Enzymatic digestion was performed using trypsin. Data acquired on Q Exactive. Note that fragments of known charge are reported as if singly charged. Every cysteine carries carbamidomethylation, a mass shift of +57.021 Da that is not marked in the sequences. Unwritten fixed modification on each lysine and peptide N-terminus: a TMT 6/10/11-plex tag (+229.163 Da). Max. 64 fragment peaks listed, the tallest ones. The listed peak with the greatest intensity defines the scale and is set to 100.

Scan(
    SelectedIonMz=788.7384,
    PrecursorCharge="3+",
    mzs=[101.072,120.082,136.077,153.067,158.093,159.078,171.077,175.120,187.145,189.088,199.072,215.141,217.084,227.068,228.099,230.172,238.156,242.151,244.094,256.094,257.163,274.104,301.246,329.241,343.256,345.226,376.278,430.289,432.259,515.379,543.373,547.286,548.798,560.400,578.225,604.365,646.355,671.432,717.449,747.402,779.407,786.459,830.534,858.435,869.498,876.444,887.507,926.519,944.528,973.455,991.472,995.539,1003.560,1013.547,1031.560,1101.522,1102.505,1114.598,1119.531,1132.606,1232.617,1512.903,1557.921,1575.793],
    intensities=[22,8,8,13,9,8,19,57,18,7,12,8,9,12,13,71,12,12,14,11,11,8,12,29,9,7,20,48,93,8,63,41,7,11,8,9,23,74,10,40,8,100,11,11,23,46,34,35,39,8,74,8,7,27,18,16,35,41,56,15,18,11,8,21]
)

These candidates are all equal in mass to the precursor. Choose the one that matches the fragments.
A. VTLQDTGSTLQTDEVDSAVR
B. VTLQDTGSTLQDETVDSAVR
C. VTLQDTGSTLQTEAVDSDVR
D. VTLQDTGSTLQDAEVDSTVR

VTLQDTGSTLQDETVDSAVR, listed as B. Tally of matched b and y ions: 17 for A, 19 for B, 13 for C and 14 for D.

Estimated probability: 99%
Ions assigned:
m/z 101.07: immonium Q
m/z 158.09: y1-NH3+
m/z 159.08: TG internal
m/z 171.08: ST-H2O internal
m/z 175.12: y1+
m/z 187.15: TL-CO internal
m/z 189.09: ST internal
m/z 199.07: DT-H2O internal
m/z 215.14: TL internal
m/z 217.08: DT internal
m/z 230.17: whole tag
m/z 242.15: LQ internal
m/z 244.09: QD internal
m/z 256.09: DTG-H2O internal
m/z 257.16: y2-NH3+
m/z 274.10: DTG internal
m/z 301.25: a1+
m/z 329.24: b1+
m/z 345.23: y3+
m/z 430.29: b2+
m/z 432.26: y4+
m/z 515.38: a3+
m/z 543.37: b3+
m/z 547.29: y5+
m/z 646.36: y6+
m/z 671.43: b4+
m/z 747.40: y7+
m/z 786.46: b5+
m/z 858.44: y8-H2O+
m/z 869.50: b6-H2O+
m/z 876.44: y8+
m/z 887.51: b6+
m/z 926.52: b7-H2O+
m/z 944.53: b7+
m/z 973.46: y9-H2O+
m/z 991.47: y9+
m/z 1003.56: a8+
m/z 1013.55: b8-H2O+
m/z 1031.56: b8+
m/z 1101.52: y10-H2O+
m/z 1102.51: y10-NH3+
m/z 1114.60: b9-H2O+
m/z 1119.53: y10+
m/z 1132.61: b9+
m/z 1232.62: y11+